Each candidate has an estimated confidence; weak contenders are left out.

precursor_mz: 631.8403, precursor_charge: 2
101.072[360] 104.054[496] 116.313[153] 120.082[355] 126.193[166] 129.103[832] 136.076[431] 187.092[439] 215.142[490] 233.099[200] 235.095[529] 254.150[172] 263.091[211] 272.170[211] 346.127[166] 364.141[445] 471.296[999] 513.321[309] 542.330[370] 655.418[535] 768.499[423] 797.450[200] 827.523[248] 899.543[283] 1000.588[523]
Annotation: [(471.296, "y4"), (542.330, "y5 +A"), (655.418, "y6 +L"), (768.499, "y7 +L"), (899.543, "y8 +M"), (1000.588, "y9 +T"), (263.091, "b2 +MM"), (364.141, "b3 +T"), (129.103, "y1-H2O"), (346.127, "b3-H2O"), (235.095, "a2"), (233.099, "internal MT"), (101.072, "immonium Q"), (104.054, "immonium M")]
Candidates: {"MMTMLLAPQVK": 0.99}
Order taken from the database: P8-K11

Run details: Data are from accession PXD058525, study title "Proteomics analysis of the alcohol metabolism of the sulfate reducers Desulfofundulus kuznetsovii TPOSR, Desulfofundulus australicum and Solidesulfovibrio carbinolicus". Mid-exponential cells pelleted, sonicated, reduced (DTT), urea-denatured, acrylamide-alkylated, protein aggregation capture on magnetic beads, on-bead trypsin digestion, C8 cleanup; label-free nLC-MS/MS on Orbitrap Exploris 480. Sample conditions: material: cells; genotype: wild type; treatment: electron donor: ethanol; dose: 20 mM; medium: sulfate basal medium with cobalt and vitamin B12; time: mid-exponential phase. Proteins were digested with trypsin. Tandem mass spectra were obtained on Orbitrap Exploris 480 by means of HCD fragmentation.